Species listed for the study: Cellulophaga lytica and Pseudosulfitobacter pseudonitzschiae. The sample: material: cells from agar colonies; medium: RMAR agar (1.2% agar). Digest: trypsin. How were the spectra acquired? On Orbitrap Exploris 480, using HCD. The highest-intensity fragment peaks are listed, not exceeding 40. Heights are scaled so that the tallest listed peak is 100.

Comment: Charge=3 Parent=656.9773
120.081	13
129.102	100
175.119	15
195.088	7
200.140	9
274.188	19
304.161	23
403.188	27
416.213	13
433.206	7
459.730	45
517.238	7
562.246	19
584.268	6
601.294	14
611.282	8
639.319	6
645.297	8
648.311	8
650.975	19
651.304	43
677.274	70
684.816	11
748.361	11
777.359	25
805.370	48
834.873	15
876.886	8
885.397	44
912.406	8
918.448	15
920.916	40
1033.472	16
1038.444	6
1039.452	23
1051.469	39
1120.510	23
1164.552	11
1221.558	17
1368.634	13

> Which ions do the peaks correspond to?
y1+ (175.12); y2+ (304.16); y3+ (433.21); y4+ (562.25); y5+ (677.27); y6+ (805.37); y6++ (403.19); y7+ (918.45); y7++ (459.73); y8+ (1033.47); y8++ (517.24); y9+ (1120.51); y10+ (1221.56); y10++ (611.28); y11+ (1368.63); y11++ (684.82); y13++ (777.36); y14++ (834.87); y15++ (885.40); y16++ (920.92); b2+ (200.14); b4+ (416.21); b6+ (601.29); b7+ (748.36); b10+ (1051.47); b11+ (1164.55); y15-NH3++ (876.89); y16-NH3++ (912.41); b6-NH3+ (584.27); precursor-H2O+++ (650.98); precursor-NH3+++ (651.30); immonium F (120.08)

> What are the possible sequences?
{"KATDGQFTSDIKDEEER": "99%"}

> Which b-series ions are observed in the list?
b2, b4, b6, b7, b10 and b11.